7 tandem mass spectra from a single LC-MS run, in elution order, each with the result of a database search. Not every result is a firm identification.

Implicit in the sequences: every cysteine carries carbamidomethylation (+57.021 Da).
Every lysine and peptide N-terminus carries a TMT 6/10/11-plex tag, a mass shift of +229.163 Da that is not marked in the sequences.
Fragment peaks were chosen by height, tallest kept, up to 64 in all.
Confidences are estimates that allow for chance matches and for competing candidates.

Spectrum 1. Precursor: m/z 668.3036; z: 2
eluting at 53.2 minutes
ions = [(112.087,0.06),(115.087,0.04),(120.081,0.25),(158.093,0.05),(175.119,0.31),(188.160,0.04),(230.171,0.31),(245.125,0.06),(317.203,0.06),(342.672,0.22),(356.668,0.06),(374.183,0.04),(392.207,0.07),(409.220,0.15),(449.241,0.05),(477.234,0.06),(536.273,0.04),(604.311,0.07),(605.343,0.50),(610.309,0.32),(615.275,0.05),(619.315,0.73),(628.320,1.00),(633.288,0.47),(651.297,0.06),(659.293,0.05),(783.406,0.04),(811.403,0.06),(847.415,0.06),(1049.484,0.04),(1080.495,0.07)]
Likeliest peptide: SCSS(ph)PVFSR, probability 90% or SCS(ph)SPVFSR, probability 10%
Same sequence; the site is what is uncertain.
Chemical formula: C50[13C]4H88N14[15N]O20PS
Labelled peaks (top candidate): 112.087 (imm R-NH3); 120.081 (imm F); 158.093 (y1-NH3); 175.119 (y1); 230.171 (tag ion); 245.125 (y2-NH3); 317.203 (b1); 409.220 (y3); 449.241 (a2); 477.234 (b2); 536.273 (a3); 605.343 (y5); 619.315 (parent-H3PO4^2); 633.288 (b4-H3PO4); 659.293 (parent-H2O^2)

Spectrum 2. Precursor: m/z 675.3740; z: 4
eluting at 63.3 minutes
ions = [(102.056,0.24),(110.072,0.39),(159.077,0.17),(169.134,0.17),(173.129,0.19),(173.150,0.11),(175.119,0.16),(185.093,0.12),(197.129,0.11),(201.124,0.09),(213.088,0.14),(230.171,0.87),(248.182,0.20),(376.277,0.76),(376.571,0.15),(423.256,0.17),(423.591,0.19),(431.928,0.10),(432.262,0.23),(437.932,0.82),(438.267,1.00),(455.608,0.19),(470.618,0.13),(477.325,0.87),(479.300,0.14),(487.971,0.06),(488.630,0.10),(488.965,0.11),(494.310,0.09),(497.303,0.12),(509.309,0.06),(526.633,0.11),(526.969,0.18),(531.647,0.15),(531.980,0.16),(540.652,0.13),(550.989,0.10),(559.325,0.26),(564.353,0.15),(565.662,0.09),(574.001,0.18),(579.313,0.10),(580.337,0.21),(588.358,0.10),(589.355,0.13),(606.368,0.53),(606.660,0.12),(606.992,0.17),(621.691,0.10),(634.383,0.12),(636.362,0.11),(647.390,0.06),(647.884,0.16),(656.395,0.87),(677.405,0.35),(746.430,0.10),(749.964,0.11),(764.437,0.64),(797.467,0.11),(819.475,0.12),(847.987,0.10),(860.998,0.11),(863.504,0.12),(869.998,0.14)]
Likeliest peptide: RAPSKETT(ph)PVETVSAETK, probability 80% or RAPSKET(ph)TPVETVSAETK, probability 10%
Same sequence; the site is what is uncertain.
Labelled peaks (top candidate): 102.056 (imm E); 230.171 (tag ion); 376.277 (y1); 376.571 (b6^3); 432.262 (y6^2); 477.325 (y2); 564.353 (b6^2); 588.358 (y3-H2O); 606.368 (y3); 636.362 (y10-H2O^2); 656.395 (b8-H3PO4^2); 677.405 (y4); 746.430 (y5-H2O); 764.437 (y5); 863.504 (y6)

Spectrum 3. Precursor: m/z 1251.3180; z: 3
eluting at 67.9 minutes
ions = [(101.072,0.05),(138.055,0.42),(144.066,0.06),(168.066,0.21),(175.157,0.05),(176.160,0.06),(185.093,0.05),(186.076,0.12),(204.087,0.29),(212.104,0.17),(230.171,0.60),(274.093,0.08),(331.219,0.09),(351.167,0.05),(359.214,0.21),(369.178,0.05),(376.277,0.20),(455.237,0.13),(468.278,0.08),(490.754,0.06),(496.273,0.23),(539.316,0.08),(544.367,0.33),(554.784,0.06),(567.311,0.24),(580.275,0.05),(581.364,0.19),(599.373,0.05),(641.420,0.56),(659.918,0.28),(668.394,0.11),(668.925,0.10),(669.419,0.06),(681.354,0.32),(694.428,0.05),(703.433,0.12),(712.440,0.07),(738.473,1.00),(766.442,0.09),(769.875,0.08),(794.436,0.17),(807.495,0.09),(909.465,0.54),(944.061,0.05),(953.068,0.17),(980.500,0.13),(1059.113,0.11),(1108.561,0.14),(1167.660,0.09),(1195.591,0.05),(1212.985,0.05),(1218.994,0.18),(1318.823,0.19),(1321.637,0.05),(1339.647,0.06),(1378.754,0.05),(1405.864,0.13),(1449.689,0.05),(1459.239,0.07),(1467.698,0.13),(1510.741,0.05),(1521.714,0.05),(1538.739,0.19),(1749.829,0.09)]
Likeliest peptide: EHANIDAQSGSQAPNPSTTISPGKS(ph)PPPAK, probability 98%
Chemical formula: C150[13C]12H263N41[15N]3O55P
Labelled peaks: 101.072 (imm Q); 185.093 (internal-PS); 212.104 (internal-PN); 230.171 (tag ion); 331.219 (a1); 359.214 (b1); 376.277 (y1); 455.237 (b6^2); 468.278 (a2); 490.754 (b7^2); 496.273 (b2); 539.316 (a3); 544.367 (y3); 554.784 (b8^2); 567.311 (b3); 599.373 (internal-SPGK); 641.420 (y4); 659.918 (y9-H3PO4^2); 681.354 (b4); 703.433 (y10-H3PO4^2); 738.473 (y5); 766.442 (a5); 769.875 (b13^2); 794.436 (b5); 807.495 (y6-H3PO4); 909.465 (b6); 953.068 (y15-H3PO4^2); 980.500 (b7); 1108.561 (b8); 1195.591 (b9); 1318.823 (y9-H3PO4); 1321.637 (b11-H2O); 1339.647 (b11); 1405.864 (y10-H3PO4); 1449.689 (b12-H2O); 1467.698 (b12); 1510.741 (a13); 1521.714 (b13-NH3); 1538.739 (b13); 1749.829 (b15)

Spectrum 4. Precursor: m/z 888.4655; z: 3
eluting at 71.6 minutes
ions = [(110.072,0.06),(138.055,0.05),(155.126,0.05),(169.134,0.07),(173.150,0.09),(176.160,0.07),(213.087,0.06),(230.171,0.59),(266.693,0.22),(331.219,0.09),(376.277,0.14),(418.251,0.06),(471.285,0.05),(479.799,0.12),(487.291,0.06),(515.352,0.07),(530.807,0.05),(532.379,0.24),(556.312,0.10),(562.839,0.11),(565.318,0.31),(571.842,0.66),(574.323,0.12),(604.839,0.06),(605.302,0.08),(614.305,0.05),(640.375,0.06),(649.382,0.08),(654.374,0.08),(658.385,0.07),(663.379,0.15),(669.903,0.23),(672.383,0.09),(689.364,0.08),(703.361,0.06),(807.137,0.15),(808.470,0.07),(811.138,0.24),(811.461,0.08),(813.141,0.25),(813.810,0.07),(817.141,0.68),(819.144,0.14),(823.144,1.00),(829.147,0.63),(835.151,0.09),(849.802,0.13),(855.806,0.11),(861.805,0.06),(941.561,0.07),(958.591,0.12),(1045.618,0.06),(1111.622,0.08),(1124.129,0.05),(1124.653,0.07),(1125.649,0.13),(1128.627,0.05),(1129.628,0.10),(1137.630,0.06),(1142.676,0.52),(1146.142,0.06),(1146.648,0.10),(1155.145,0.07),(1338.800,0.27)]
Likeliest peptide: TSS(ph)KESS(ph)PVPSPTLDRK, probability 85% or TS(ph)SKESS(ph)PVPSPTLDRK, probability 5%
Same sequence; the site is what is uncertain.
Chemical formula: C100[13C]12H192N25[15N]3O41P2
Labelled peaks (top candidate): 230.171 (tag ion); 266.693 (y2^2); 331.219 (b1); 376.277 (y1); 418.251 (b2); 471.285 (y6-NH3^2); 479.799 (y6^2); 487.291 (b5-H3PO4^2); 515.352 (y2-NH3); 530.807 (b6-H3PO4^2); 532.379 (y2); 562.839 (y8-H2O^2); 571.842 (y8^2); 614.305 (b7-H3PO4^2); 669.903 (y10^2); 855.806 (parent-H3PO4^3); 941.561 (y6-NH3); 958.591 (y6); 1045.618 (y7); 1125.649 (y8-NH3); 1142.676 (y8); 1338.800 (y10)

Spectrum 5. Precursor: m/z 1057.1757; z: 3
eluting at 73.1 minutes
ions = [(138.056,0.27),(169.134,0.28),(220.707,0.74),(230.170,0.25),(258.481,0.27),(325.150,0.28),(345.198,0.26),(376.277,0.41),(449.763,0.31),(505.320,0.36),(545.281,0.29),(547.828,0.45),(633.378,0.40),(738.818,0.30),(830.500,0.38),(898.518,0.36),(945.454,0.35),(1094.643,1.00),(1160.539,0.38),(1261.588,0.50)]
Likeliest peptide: DAEAGGSQSQTPGSTASSEPVS(ph)PVQEK, probability 90%
Chemical formula: C122[13C]8H212N33[15N]2O54P
Labelled peaks: 230.170 (tag ion); 345.198 (b1); 376.277 (y1); 449.763 (y6-H3PO4^2); 505.320 (y2); 545.281 (b3); 547.828 (y8-H3PO4^2); 633.378 (y3); 898.518 (y6-H3PO4); 945.454 (b8); 1094.643 (y8-H3PO4); 1160.539 (b10); 1261.588 (b11)

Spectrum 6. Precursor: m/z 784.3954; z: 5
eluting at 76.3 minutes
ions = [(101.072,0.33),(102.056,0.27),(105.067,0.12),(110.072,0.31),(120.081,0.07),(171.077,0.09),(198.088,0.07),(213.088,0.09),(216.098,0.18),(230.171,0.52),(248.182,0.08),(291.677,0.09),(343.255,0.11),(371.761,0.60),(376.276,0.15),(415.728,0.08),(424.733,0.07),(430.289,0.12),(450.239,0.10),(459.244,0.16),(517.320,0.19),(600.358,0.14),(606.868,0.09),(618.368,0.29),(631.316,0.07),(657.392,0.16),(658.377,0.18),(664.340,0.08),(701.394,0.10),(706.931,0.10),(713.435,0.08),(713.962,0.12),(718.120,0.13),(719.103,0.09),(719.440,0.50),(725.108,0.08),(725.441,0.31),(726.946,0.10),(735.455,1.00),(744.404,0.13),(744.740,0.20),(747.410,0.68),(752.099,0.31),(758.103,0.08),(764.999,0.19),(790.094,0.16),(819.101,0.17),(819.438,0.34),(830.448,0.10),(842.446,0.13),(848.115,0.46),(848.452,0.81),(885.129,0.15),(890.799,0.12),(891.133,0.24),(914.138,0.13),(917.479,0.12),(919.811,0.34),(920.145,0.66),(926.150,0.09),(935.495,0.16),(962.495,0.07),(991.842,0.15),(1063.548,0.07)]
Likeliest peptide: LSSTETSQSQSSHEEFRQEVTGSSAVS(ph)PIRK, probability 65% or LSSTETSQSQSSHEEFRQEVTGS(ph)SAVSPIRK, probability 10% or LSSTETSQSQSSHEEFRQEVTGSS(ph)AVSPIRK, probability 10%
Same sequence; the site is what is uncertain.
Labelled peaks (top candidate): 101.072 (imm Q); 102.056 (imm E); 110.072 (imm H); 120.081 (imm F); 230.171 (tag ion); 343.255 (b1); 371.761 (y4^2); 376.276 (y1); 430.289 (b2); 517.320 (b3); 600.358 (b4-H2O); 606.868 (y10-H3PO4^2); 618.368 (b4); 657.392 (y11-H3PO4^2); 706.931 (y12-H3PO4^2); 747.410 (b5); 830.448 (b6-H2O); 848.452 (b6); 917.479 (b7-H2O); 935.495 (b7); 1063.548 (b8)

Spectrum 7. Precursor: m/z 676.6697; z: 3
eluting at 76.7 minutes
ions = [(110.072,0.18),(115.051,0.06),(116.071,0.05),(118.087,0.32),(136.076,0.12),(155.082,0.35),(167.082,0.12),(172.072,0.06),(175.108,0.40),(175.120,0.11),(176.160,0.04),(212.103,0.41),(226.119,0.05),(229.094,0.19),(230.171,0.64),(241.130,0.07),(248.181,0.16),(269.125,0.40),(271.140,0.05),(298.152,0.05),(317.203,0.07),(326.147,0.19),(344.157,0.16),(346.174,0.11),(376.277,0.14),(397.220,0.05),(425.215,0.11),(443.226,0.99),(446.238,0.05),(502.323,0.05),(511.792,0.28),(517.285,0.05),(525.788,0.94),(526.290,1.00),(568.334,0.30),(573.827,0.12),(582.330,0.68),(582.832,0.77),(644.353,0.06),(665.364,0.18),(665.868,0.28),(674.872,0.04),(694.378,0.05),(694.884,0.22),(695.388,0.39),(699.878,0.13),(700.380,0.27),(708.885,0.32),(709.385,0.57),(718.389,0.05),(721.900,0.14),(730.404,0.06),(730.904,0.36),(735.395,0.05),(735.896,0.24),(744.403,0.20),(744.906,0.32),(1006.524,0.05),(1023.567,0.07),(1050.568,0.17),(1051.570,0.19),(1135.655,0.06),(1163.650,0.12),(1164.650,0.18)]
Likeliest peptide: SCKSELPS(ph)SAPGGGGV, probability 85% or SCKSELPSS(ph)APGGGGV, probability 10%
Same sequence; the site is what is uncertain.
Chemical formula: C76[13C]8H141N20[15N]2O31PS
Labelled peaks (top candidate): 118.087 (y1); 172.072 (internal-GGG); 175.108 (y2); 212.103 (internal-PGG); 226.119 (internal-APG); 229.094 (internal-GGGG); 230.171 (tag ion); 269.125 (internal-PGGG); 271.140 (y4-H2O); 317.203 (b1); 326.147 (internal-PGGGG); 346.174 (y5); 443.226 (y6); 525.788 (b5^2); 526.290 (b5^2 isotope); 582.330 (b6^2); 582.832 (b6^2 isotope); 665.364 (b8-H3PO4^2); 665.868 (b8-H3PO4^2 isotope); 708.885 (b9-H3PO4^2); 744.403 (b10-H3PO4^2); 744.906 (b10-H3PO4^2 isotope); 1050.568 (b5); 1051.570 (b5 isotope); 1135.655 (a6); 1163.650 (b6)

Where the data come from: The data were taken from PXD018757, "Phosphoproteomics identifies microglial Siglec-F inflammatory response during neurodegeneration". Derived from Mus musculus. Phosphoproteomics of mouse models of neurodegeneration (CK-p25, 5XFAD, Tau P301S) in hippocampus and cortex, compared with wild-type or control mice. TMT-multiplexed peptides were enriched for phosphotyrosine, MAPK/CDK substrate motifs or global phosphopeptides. Experimental condition: method: TMT labelled, phosphopeptide enrichment, LC-MS/MS. Proteins were digested with trypsin. MS/MS fragmentation: HCD.